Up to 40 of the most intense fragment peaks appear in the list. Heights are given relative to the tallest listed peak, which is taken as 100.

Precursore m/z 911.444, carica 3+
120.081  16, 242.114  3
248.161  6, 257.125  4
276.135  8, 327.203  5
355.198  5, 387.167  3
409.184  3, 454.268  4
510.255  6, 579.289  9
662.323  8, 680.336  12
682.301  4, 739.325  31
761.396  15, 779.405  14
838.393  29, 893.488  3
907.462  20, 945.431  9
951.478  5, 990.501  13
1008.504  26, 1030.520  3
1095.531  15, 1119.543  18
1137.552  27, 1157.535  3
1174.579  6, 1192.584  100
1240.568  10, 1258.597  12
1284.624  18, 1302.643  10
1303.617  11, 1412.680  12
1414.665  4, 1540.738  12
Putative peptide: AAHEGLTVQTEFQQPSGIVGGDFDTK - 0.99
PTMs: none
Calculated mass: 2731.3089 Da
Bond coverage: 17 of 25
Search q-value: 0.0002
Cleavage: one end was not made by the enzyme
Order taken from the database: A1-E4, G5-L6, S16-G17, G21-D22, F23-D24, T25-K26
Annotated peaks:
120.081  16 [imm F], 242.114  3 [int(PSG)]
248.161  6 [y2], 257.125  4 [int(QQ)]
276.135  8 [int(FQ)], 327.203  5 [int(GIVG)]
355.198  5 [int(PSGI)], 387.167  3 [none]
409.184  3 [b4], 454.268  4 [int(PSGIV)]
510.255  6 [y4], 579.289  9 [b6]
662.323  8 [b7-H2O], 680.336  12 [b7]
682.301  4 [y6], 739.325  31 [y7]
761.396  15 [b8-H2O], 779.405  14 [b8]
838.393  29 [y8], 893.488  3 [none]
907.462  20 [b9], 945.431  9 [none]
951.478  5 [y9], 990.501  13 [b10-H2O]
1008.504  26 [b10], 1030.520  3 [none]
1095.531  15 [y11], 1119.543  18 [b11-H2O]
1137.552  27 [b11], 1157.535  3 [none]
1174.579  6 [y12-H2O], 1192.584  100 [y12]
1240.568  10 [none], 1258.597  12 [none]
1284.624  18 [b12], 1302.643  10 [y13-H2O]
1303.617  11 [y13-NH3], 1412.680  12 [b13]
1414.665  4 [none], 1540.738  12 [b14]

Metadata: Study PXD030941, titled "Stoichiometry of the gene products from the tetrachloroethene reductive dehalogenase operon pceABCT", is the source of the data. The peptides come from proteins digested with trypsin. The instrument used was Orbitrap Exploris 480.